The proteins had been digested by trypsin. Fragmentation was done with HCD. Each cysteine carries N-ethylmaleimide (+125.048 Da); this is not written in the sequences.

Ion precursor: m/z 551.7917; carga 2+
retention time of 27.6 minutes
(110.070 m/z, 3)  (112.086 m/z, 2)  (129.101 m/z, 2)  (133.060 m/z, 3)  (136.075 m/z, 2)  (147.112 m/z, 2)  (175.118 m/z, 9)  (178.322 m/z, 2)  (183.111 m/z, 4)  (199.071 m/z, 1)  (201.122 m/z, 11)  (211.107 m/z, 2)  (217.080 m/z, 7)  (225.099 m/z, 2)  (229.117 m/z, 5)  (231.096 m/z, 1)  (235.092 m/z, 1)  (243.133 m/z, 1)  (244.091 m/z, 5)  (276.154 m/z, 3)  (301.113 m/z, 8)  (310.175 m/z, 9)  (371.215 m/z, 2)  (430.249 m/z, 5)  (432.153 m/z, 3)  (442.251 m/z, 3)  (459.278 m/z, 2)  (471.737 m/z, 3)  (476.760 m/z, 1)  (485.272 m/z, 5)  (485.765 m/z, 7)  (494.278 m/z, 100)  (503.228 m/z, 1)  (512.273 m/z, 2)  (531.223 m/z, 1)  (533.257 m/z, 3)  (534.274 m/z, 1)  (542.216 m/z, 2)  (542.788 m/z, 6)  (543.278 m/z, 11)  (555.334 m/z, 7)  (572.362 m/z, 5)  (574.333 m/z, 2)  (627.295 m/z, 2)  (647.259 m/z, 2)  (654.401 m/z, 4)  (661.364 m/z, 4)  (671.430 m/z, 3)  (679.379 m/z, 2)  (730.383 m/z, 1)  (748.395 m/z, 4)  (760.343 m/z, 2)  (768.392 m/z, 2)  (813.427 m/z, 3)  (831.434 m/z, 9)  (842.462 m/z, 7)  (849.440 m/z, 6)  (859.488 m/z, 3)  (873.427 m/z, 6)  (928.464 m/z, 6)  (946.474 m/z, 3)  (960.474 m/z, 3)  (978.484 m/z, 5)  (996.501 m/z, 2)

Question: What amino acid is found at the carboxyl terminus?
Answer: R, arginine.

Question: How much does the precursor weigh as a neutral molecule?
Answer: 1101.569 Da [(m/z − 1.00728) × 2].

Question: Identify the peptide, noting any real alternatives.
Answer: DQGMVLAGRR, 0.99

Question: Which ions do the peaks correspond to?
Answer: {"175.118": "y1", "459.278": "y4", "572.362": "y5", "671.430": "y6", "859.488": "y8", "430.249": "y8++", "494.278": "y9++", "244.091": "b2", "301.113": "b3", "432.153": "b4", "531.223": "b5", "928.464": "b9", "371.215": "y3-NH3", "442.251": "y4-NH3", "555.334": "y5-NH3", "654.401": "y6-NH3", "842.462": "y8-NH3", "485.765": "y9-NH3++", "503.228": "a5", "542.788": "precursor-H2O++", "543.278": "precursor-NH3++", "112.086": "imm. R-NH3"}

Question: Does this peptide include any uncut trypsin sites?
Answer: 1 found, after R9.

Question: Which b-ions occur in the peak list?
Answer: b2, b3, b4, b5 and b9.